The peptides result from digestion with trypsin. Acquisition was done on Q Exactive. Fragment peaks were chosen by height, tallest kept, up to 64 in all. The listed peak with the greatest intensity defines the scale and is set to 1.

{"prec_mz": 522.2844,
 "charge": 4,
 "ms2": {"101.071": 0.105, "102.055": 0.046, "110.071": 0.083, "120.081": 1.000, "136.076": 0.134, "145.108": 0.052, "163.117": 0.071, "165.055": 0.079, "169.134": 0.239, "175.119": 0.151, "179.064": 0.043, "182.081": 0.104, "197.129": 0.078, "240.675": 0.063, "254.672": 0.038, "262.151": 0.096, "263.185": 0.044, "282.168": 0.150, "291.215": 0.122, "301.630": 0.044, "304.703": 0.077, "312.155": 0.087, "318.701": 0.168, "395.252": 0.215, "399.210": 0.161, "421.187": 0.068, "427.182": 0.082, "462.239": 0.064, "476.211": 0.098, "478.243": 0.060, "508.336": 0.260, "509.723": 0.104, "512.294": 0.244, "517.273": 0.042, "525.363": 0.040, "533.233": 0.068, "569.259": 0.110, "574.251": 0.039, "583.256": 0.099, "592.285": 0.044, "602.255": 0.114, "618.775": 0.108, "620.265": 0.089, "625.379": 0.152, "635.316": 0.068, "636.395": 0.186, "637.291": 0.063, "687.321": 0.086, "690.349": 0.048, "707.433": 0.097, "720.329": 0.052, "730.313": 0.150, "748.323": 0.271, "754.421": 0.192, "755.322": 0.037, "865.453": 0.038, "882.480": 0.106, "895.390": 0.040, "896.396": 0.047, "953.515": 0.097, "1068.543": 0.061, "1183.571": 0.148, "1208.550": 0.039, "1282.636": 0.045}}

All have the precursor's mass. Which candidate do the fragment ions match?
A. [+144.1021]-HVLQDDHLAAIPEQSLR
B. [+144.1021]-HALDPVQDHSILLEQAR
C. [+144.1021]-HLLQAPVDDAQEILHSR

Result: C, [+144.1021]-HLLQAPVDDAQEILHSR. Counting the matched b and y ions gives 2 for A, 2 for B and 20 for C.

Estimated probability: 0.99
Ion assignments: y1 (175.119) | y2 (262.151) | y3 (399.210) | y4 (512.294) | y5 (625.379) | y6 (754.421) | y7 (882.480) | y8 (953.515) | y9 (1068.543) | y10 (1183.571) | y10^2 (592.285) | y11 (1282.636) | y12^2 (690.349) | b1 (282.168) | b2 (395.252) | b3 (508.336) | b3^2 (254.672) | b4 (636.395) | b4^2 (318.701) | b5 (707.433) | y7-NH3 (865.453) | internal-PVD (312.155) | internal-PVDD (427.182) | immonium Q (101.071) | immonium E (102.055) | immonium H (110.071) | intact tag (145.108)